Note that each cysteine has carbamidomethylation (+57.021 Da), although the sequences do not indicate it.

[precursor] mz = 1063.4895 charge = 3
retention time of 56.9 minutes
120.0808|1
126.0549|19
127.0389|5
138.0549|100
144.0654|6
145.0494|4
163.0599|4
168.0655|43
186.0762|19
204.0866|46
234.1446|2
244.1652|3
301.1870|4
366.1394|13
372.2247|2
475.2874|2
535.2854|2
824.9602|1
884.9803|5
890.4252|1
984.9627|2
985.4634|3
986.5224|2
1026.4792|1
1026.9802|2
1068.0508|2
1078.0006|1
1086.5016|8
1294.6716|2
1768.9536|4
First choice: none found
Neutral mass: 3187.447 Da

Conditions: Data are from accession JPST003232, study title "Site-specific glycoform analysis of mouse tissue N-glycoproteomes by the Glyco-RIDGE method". This sample is of Mus musculus origin. Experimental condition: material: pancreas. The digestion used trypsin. Which instrument? LTQ Orbitrap Velos.